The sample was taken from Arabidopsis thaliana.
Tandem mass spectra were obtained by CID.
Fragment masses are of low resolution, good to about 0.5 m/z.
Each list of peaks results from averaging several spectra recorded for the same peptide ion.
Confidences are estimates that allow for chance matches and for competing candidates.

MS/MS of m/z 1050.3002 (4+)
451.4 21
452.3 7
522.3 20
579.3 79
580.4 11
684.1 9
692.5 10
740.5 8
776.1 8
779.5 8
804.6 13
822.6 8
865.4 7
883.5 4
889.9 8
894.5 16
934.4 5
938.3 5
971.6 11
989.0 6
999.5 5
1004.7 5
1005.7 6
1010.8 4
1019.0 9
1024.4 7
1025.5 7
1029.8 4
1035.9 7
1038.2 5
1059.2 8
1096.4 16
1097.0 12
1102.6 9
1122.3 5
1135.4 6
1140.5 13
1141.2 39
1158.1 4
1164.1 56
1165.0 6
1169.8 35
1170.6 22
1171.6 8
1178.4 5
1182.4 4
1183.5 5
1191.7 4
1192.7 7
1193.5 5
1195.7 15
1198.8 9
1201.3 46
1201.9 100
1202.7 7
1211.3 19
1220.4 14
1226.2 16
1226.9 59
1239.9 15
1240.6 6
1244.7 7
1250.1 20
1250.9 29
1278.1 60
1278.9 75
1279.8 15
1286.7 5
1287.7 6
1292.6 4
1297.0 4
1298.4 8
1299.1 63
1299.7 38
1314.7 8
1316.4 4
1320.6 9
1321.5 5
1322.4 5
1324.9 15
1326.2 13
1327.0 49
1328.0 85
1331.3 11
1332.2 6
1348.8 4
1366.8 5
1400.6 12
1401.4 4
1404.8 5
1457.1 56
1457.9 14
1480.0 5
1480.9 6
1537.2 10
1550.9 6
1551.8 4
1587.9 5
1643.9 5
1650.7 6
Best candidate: [iTRAQ8plex]-FGPYLC[Carbamidomethyl]QPVIAGLGDDDK[iTRAQ8plex]PFIC[Carbamidomethyl]TMDSIGAK[iTRAQ8plex]
Reliability: confident, 99%
PTMs: an iTRAQ 8-plex tag on the N-terminus, carbamidomethylation on C6, an iTRAQ 8-plex tag on K18, carbamidomethylation on C22 and an iTRAQ 8-plex tag on K30; Formula: C167[13C]21H297N44[15N]3O54S3; Monoisotopic mass: 4197.1717 Da; Share of listed intensity explained: 28%; From protein: Proteasome subunit beta type-3-A (PBC1, Q9XI05); Taxon: Arabidopsis thaliana; Residues whose order the peaks leave open: F1-V9, I10-A11, D15-K18
Fragment matches: 451.4 is y1 | 522.3 is y2 | 579.3 is y3 | 580.4 is y3 isotope | 692.5 is y4 | 779.5 is y5 | 804.6 is b12++ | 894.5 is y6 | 1025.5 is y7 | 1211.3 is y16++ | 1239.9 is y17++ | 1278.1 is b18++ | 1286.7 is y9 | 1324.9 is y19++ | 1327.0 is b19++ | 1366.8 is b9 | 1400.6 is b20++ | 1457.1 is b21++ | 1537.2 is b22++ | 1550.9 is b11 | 1551.8 is b11 isotope